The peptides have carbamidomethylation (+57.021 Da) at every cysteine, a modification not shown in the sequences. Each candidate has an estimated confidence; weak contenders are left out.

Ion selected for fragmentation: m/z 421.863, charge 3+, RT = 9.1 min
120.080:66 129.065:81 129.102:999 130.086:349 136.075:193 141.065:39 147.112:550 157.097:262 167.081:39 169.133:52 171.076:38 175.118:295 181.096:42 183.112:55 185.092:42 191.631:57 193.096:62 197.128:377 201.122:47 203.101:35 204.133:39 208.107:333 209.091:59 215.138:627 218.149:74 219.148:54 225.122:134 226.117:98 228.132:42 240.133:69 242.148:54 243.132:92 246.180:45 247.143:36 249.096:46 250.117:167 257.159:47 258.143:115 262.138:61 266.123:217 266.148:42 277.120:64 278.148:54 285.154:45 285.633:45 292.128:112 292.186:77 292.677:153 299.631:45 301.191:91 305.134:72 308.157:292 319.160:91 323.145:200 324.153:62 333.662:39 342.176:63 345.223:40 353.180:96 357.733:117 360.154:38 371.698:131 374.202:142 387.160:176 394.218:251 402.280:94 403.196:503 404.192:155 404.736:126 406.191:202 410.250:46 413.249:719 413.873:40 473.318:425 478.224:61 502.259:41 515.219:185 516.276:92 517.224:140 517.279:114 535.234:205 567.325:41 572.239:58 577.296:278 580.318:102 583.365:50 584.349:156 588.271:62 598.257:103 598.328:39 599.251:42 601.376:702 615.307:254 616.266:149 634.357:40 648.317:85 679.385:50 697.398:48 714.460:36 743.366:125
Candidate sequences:
1) RDDQTLESGDK (secure, 99%)
Matched intensity: 24%; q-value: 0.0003; Protein's organism: Mus musculus; Residues the ladder does not order: R1-D3
Identified fragments:
- 147.112: y1
- 262.138: y2
- 319.160: y3
- 406.191: y4
- 535.234: y5
- 648.317: y6
- 387.160: b3
- 515.219: b4
- 616.266: b5
- 129.102: y1-H2O
- 130.086: y1-NH3
- 517.224: y5-H2O
- 598.257: b5-H2O
- 299.631: b5-H2O++
- 588.271: a5

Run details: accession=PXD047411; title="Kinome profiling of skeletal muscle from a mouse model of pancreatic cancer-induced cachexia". Sample from Mus musculus. The sample: strain: C57BL/6J; material: quadriceps muscle; extract: multiplexed kinase inhibitor bead enrichment. Proteolysis: trypsin. Spectra from Q Exactive HF, fragmentation method HCD.